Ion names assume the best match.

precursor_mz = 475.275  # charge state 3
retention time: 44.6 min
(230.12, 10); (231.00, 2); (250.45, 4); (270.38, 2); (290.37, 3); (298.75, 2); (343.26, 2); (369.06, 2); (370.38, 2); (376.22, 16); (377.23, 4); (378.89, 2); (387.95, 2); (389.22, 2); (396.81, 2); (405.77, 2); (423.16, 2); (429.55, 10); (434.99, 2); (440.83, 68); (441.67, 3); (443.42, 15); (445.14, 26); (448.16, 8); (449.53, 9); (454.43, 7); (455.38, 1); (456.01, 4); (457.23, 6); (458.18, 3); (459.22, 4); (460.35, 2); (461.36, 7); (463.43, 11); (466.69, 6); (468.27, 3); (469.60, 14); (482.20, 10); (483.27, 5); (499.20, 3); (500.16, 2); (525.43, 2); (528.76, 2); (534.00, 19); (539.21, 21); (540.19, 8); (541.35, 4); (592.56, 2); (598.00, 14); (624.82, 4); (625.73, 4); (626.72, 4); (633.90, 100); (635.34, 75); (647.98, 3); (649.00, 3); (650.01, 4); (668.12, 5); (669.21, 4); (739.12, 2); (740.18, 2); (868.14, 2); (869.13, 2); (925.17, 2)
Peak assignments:
376.22 → y1
539.21 → y2
463.43 → y5^2
343.26 → b1
499.20 → b2
443.42 → b5^2
482.20 → b2-NH3
469.60 → prec-H2O^3
377.23 → y1+i
540.19 → y2+i
Assignment: (tmt)-LRPC(cam)EYK(tmt), secure
Modified residues: a TMT 6/10/11-plex tag on the N-terminus, carbamidomethylation on C4 and a TMT 6/10/11-plex tag on K7; Bonds covered: 4 of 6; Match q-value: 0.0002; Protein's organism: Mus musculus

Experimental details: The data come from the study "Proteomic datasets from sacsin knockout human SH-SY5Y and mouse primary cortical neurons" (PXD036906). Sample from Mus musculus. Proteins were proteolysed with trypsin. Fragmentation used: CID. Expect fragment mass errors of up to 0.5 m/z.